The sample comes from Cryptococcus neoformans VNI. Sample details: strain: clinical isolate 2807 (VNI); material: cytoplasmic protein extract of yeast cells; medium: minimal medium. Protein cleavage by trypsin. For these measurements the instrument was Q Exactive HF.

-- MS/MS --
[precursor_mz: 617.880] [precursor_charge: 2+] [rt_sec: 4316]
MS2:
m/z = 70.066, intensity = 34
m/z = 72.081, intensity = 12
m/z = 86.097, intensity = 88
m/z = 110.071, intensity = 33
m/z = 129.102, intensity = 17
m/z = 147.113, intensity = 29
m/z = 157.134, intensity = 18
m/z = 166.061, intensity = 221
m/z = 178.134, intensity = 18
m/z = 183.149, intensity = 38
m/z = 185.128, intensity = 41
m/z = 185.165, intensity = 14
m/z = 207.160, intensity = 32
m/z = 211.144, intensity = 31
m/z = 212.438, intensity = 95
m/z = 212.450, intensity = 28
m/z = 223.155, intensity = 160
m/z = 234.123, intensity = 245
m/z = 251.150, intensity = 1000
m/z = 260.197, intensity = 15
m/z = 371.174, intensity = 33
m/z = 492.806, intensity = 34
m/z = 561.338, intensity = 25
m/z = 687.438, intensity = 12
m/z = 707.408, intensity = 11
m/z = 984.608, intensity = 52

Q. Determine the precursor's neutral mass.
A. 1233.745 Da, found by subtracting 1.00728 from the m/z and multiplying the difference by 2.

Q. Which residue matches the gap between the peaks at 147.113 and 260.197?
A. A residue mass of 113.084, that of leucine or isoleucine (L/I), matches the observed gap of 113.084.

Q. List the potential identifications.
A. LHPTVNLSILK (prob. 99%)

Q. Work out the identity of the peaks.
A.
| m/z | ion |
|---|---|
| 147.113 | y1 |
| 260.197 | y2 |
| 687.438 | y6 |
| 984.608 | y9 |
| 492.806 | y9++ |
| 561.338 | y10++ |
| 251.150 | b2 |
| 129.102 | y1-H2O |
| 223.155 | a2 |
| 70.066 | imm. P |
| 72.081 | imm. V |
| 86.097 | imm. L/I |
| 110.071 | imm. H |

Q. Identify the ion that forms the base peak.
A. At m/z 251.150: b2, corresponding to the first 2 residues (LH), charge 1+.

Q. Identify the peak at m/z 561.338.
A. The ion at m/z 561.338 is y10++, corresponding to the last 10 residues (HPTVNLSILK), charge 2+.